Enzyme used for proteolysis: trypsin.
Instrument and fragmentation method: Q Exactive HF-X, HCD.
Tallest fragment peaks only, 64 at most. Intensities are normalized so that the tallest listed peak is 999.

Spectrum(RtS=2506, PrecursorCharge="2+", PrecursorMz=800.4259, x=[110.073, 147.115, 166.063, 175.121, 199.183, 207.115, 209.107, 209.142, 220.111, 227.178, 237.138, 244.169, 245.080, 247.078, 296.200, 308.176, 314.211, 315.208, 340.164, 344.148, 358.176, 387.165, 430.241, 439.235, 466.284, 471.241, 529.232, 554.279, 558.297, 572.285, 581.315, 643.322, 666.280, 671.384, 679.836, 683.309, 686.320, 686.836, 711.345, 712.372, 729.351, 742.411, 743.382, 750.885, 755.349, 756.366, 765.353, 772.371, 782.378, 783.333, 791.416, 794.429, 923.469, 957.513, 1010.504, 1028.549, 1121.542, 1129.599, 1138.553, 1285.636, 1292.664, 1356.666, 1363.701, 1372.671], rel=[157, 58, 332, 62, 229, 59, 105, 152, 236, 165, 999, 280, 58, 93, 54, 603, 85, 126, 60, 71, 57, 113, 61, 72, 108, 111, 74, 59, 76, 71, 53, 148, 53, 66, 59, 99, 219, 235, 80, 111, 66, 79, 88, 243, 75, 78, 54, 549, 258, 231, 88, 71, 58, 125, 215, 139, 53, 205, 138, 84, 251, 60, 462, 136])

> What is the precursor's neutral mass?
It is 1598.837 Da, since (m/z − 1.00728) × 2 gives that value.

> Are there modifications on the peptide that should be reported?
Modifications to report: none.

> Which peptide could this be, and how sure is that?
- VHAYTASQALQDAPK (fairly high, 90%)

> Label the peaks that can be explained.
y1+ = 147.115, y2+ = 244.169, y3+ = 315.208, y5+ = 558.297, y6+ = 671.384, y9+ = 957.513, y10+ = 1028.549, y11+ = 1129.599, y12+ = 1292.664, y13+ = 1363.701, y14++ = 750.885, b2+ = 237.138, b3+ = 308.176, b4+ = 471.241, b5+ = 572.285, b6+ = 643.322, b12+ = 1285.636, b13+ = 1356.666, b5-H2O+ = 554.279, a2+ = 209.142, precursor-H2O++ = 791.416, internal HA = 209.107, internal ASQA = 358.176, H immonium = 110.073

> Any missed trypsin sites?
Zero.

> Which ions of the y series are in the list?
y1, y2, y3, y5, y6, y9, y10, y11, y12, y13 and y14.